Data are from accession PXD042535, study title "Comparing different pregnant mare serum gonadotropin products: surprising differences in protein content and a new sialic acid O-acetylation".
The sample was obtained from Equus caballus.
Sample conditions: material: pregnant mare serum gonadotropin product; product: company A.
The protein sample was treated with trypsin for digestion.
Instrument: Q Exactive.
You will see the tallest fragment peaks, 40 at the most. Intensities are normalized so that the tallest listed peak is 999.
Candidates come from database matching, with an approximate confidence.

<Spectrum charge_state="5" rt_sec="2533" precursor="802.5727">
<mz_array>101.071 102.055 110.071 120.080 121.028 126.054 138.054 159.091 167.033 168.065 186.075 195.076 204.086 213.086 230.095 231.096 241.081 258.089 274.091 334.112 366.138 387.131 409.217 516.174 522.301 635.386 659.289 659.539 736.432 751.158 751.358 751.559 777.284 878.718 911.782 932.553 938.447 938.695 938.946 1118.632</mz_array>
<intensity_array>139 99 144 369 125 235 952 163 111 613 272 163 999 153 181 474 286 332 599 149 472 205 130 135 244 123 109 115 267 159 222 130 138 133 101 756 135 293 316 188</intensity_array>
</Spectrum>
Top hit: EEPC[Carbamidomethyl]EEGGFLQSLHTH[Carbamidomethyl]QDTQGTSHQWPVTILSFR
Probability: 0.10
Other candidates: EEPC[Carbamidomethyl]EEGGFLQSLH[Carbamidomethyl]THQDTQGTSHQWPVTILSFR, probability 0.10; EEPC[Carbamidomethyl]EEGGFLQSLHTHQDTQGTSH[Carbamidomethyl]QWPVTILSFR, probability 0.10
Observed mass: 4007.827 Da
Fragment assignments, assuming the first: Q immonium at 101.071; a1 at 102.055; H immonium at 110.071; F immonium at 120.080; W immonium at 159.091; a2 at 231.096; b2-H2O at 241.081; int. EPC[Carbamidomethyl] at 387.131; y3 at 409.217; b4 at 516.174; y4 at 522.301; y5 at 635.386; y6 at 736.432; y23^3 at 911.782; y8 at 932.553; y9 at 1118.632